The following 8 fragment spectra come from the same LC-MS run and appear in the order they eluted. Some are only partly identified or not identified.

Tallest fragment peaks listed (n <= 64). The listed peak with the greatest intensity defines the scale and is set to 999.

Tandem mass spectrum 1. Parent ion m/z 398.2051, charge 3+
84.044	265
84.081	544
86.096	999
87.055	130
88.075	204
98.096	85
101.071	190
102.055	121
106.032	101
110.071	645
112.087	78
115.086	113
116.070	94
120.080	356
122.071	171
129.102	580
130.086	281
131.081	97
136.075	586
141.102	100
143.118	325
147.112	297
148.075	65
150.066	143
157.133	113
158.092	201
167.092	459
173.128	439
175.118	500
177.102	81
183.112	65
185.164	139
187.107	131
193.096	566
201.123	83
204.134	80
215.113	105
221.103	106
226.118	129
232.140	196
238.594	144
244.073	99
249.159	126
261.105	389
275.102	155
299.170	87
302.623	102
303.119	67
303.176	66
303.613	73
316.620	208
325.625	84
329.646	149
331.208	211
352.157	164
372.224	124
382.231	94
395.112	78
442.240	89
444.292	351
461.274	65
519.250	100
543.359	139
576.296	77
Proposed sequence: H[Carbamidomethyl]GC[Carbamidomethyl]HTVIVGR
Certainty: unlikely
Competing matches: [Carbamidomethyl]-HGC[Carbamidomethyl]HTVIVGR - unlikely; HGC[Carbamidomethyl]H[Carbamidomethyl]TVIVGR - unlikely
Annotation, assuming the first:
86.096: immonium L/I
110.071: immonium H
112.087: immonium R-NH3
158.092: y1-NH3
167.092: a1
175.118: y1
215.113: y2-NH3
232.140: y2
275.102: b4++
316.620: b5-H2O++
325.625: b5++
331.208: y3
382.231: y7-H2O++
444.292: y4
543.359: y5

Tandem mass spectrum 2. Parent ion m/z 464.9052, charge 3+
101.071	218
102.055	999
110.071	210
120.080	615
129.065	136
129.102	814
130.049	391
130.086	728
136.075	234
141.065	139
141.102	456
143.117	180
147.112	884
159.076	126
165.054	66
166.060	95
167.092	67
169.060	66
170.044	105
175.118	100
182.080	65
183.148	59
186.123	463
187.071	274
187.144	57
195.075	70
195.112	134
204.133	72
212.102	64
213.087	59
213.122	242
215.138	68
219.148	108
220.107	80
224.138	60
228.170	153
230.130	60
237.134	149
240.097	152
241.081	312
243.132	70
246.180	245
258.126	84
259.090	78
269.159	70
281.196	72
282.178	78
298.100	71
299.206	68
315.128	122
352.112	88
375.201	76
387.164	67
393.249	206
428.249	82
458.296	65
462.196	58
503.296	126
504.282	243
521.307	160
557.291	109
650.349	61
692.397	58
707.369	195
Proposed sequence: [Carbamidomethyl]-KLEEEGEQFVK
Certainty: likely
Annotation:
101.071: immonium Q
102.055: immonium E
120.080: immonium F
129.102: y1-H2O
130.086: y1-NH3
141.102: b2-H2O++
147.112: y1
186.123: b1
228.170: y2-H2O
246.180: y2
281.196: b2-H2O
282.178: b2-NH3
299.206: b2
315.128: GEQ internal
375.201: QFV internal
393.249: y3
428.249: b3
462.196: GEQF internal
503.296: y4-H2O
504.282: y4-NH3
521.307: y4
557.291: b4
650.349: y5
707.369: y6

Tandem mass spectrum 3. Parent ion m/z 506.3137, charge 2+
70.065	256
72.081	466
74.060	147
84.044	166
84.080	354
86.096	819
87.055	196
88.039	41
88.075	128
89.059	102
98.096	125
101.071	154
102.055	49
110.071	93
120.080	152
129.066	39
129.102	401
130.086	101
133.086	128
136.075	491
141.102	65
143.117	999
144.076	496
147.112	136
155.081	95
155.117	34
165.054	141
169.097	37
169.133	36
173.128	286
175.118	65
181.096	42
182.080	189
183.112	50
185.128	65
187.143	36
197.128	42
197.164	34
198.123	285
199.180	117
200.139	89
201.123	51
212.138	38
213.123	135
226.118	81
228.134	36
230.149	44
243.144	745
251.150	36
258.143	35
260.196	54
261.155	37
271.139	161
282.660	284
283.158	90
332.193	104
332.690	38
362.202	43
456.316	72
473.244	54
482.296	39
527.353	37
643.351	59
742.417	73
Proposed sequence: [Carbamidomethyl]-LSQVAPVLK
Certainty: unlikely
Annotation:
70.065: immonium P
72.081: immonium V
84.044: immonium Q-NH3
84.080: immonium K-NH3
86.096: immonium L/I
101.071: immonium Q
129.102: y1-H2O
130.086: y1-NH3
143.117: a1
147.112: y1
230.149: a2
258.143: b2
260.196: y2
456.316: y4
527.353: y5

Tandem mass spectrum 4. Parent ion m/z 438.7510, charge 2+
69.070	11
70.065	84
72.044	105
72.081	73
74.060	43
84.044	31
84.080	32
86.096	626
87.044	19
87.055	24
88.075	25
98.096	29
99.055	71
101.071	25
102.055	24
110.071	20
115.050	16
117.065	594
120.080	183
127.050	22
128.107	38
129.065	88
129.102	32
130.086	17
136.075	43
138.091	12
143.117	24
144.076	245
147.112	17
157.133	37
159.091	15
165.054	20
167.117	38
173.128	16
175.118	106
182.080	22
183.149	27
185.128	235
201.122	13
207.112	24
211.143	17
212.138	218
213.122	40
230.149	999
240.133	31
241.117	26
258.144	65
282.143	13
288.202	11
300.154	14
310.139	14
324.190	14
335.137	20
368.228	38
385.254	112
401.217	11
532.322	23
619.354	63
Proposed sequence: SVASFLPR
Certainty: unlikely
Competing matches: [Carbamidomethyl]-SISFLPR - unlikely
Annotation, assuming the first:
70.065: immonium P
72.081: immonium V
86.096: immonium L/I
120.080: immonium F
175.118: y1
183.149: LP-CO internal
211.143: LP internal
230.149: a3
240.133: b3-H2O
258.144: b3
368.228: y3-NH3
385.254: y3
532.322: y4
619.354: y5

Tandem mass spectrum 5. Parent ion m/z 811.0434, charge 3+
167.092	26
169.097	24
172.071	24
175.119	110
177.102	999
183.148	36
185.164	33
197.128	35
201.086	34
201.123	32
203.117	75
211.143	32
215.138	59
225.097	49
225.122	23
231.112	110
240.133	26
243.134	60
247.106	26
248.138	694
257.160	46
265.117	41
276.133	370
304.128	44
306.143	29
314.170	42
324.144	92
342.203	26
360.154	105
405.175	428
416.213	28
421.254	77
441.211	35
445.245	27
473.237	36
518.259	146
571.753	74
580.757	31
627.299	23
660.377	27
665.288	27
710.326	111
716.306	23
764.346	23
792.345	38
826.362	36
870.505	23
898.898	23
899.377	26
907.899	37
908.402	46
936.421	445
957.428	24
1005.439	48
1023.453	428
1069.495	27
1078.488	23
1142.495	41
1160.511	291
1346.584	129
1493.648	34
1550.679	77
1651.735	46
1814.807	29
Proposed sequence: [Carbamidomethyl]-FAELVYTGFWHSPEC[Carbamidomethyl]EFVR
Certainty: likely
Annotation:
175.119: y1
177.102: a1
201.086: AE internal
215.138: EL-CO internal
225.097: HS internal
225.122: EL-H2O internal
243.134: EL internal
247.106: YT-H2O internal
248.138: a2
257.160: y2-NH3
265.117: YT internal
276.133: b2
306.143: TGF internal
314.170: AEL internal
324.144: WH internal
342.203: ELV internal
405.175: b3
421.254: y3
518.259: b4
571.753: y9-H2O++
580.757: y9++
665.288: y10-NH3++
710.326: y5
826.362: y13++
898.898: y14-H2O++
899.377: y14-NH3++
907.899: y14++
908.402: y14++ M+1
936.421: y7
957.428: y15++
1005.439: y8-H2O
1023.453: y8
1069.495: y17-H2O++
1078.488: y17++
1142.495: y9-H2O
1160.511: y9
1346.584: y10
1493.648: y11
1550.679: y12
1651.735: y13

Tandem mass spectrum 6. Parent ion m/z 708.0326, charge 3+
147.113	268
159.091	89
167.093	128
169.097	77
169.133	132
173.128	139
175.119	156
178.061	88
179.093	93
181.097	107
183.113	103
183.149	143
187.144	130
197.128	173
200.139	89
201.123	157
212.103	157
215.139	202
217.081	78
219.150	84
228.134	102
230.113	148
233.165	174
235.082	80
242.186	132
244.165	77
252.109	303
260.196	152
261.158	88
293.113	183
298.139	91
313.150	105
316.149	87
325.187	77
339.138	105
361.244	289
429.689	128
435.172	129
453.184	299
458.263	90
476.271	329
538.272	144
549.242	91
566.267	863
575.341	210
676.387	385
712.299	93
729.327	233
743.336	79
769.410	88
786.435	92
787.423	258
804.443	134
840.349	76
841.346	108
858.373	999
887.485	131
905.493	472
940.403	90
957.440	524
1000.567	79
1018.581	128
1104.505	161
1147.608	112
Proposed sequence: [Carbamidomethyl]-GHSNIYEVFLTQTVDTLK
Certainty: likely
Annotation:
147.113: y1
173.128: TV-CO internal
183.113: TV-H2O internal
187.144: LT-CO internal
197.128: LT-H2O internal
200.139: NI-CO internal
201.123: TV internal
212.103: TQ-H2O internal
215.139: LT internal
217.081: DT internal
228.134: NI internal
230.113: TQ internal
233.165: FL-CO internal
242.186: y2-H2O
252.109: b2
260.196: y2
261.158: FL internal
293.113: YE internal
298.139: TVD-H2O internal
316.149: TVD internal
339.138: b3
361.244: y3
429.689: b7++
435.172: b4-H2O
453.184: b4
458.263: y4-H2O
476.271: y4
538.272: a5
549.242: b5-NH3
566.267: b5
575.341: y5
676.387: y6
712.299: b6-NH3
729.327: b6
786.435: y7-H2O
787.423: y7-NH3
804.443: y7
841.346: b7-NH3
858.373: b7
887.485: y8-H2O
905.493: y8
957.440: b8
1000.567: y9-H2O
1018.581: y9
1104.505: b9

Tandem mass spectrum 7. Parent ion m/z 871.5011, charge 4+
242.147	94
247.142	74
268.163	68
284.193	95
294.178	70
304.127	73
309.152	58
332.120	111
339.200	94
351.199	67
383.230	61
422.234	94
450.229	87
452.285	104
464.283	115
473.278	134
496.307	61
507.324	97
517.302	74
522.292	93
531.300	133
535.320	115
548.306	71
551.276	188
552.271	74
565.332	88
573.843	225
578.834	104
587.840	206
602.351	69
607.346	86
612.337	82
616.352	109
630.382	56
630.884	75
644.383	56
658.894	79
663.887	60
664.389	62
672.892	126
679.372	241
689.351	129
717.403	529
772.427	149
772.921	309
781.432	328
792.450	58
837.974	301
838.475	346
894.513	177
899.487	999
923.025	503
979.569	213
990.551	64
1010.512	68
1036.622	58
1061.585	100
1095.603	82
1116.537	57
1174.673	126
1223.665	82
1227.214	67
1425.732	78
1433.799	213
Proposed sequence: [Carbamidomethyl]-VFPPNLEKPTLAIIGLIQPLGAIMPISELQGR
Certainty: unlikely
Annotation:
473.278: y4
531.300: b9-H2O++
689.351: y6
899.487: y8
1061.585: b9-H2O
1227.214: b23++

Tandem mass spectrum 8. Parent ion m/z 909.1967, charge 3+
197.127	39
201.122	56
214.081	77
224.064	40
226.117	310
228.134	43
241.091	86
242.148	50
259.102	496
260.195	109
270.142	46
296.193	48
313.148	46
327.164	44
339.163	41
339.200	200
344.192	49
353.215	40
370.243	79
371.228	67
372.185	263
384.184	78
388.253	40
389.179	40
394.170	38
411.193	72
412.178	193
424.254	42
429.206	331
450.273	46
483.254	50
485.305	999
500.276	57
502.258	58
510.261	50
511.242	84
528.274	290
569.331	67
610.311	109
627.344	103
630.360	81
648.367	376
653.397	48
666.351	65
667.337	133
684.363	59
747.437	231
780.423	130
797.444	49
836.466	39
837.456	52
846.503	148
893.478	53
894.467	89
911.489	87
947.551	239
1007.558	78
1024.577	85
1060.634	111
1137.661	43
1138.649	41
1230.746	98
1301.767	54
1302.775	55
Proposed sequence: [Carbamidomethyl]-SNLGVVGLGGLISSLAGLLTVVYPQLK
Certainty: possible
Annotation:
201.122: IS internal
226.117: PQ internal
228.134: NL internal
241.091: b2-H2O
242.148: QL internal
259.102: b2
260.195: y2
339.200: PQL internal
344.192: a3
370.243: y3-H2O
371.228: y3-NH3
372.185: b3
388.253: y3
389.179: YPQ internal
411.193: b4-H2O
412.178: b4-NH3
429.206: b4
485.305: y4
500.276: a5
510.261: b5-H2O
528.274: b5
610.311: b6-NH3
627.344: b6
648.367: y5
666.351: b7-H2O
667.337: b7-NH3
684.363: b7
747.437: y6
780.423: b8-NH3
797.444: b8
846.503: y7
893.478: b10-H2O
894.467: b10-NH3
911.489: b10
947.551: y8
1024.577: b11
1060.634: y9
1137.661: b12
1230.746: y11
1301.767: y12
1302.775: y12 M+1

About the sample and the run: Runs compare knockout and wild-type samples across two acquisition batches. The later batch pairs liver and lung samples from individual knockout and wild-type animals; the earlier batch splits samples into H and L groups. Protein cleavage by trypsin. Ion dissociation was performed by HCD.